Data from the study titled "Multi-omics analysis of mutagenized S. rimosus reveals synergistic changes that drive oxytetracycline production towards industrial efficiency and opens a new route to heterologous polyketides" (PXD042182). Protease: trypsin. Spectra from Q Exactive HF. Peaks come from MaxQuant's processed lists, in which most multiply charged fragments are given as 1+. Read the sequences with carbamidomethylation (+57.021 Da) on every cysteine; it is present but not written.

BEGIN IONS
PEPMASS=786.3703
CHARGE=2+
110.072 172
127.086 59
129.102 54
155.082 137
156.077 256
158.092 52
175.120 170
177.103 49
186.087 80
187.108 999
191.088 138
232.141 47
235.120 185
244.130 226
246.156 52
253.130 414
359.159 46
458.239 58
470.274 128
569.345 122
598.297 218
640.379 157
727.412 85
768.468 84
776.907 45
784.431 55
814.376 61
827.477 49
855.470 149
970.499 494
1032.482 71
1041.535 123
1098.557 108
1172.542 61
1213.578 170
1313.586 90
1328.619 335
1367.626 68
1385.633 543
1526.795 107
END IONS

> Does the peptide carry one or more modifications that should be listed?
No, none.

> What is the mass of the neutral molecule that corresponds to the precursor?
Using (m/z − 1.00728) × 2, the mass is 1570.726 Da.

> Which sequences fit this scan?
RLAEVASGADAGDDGPA, 0.99

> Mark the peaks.
127.09 -> internal-GP-CO, 155.08 -> internal-GP, 187.11 -> y2, 244.13 -> y3, 359.16 -> y4, 470.27 -> b4, 569.35 -> b5, 640.38 -> b6, 727.41 -> b7, 784.43 -> b8, 827.48 -> a9, 855.47 -> b9, 970.50 -> b10, 1041.54 -> b11, 1098.56 -> b12, 1213.58 -> b13, 1328.62 -> b14, 1367.63 -> b15-H2O, 1385.63 -> b15

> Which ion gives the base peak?
m/z 187.108, ion y2, the last 2 residues (PA), charge 1+.

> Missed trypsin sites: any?
The missed-cleavage count is 1, with no cut after R1.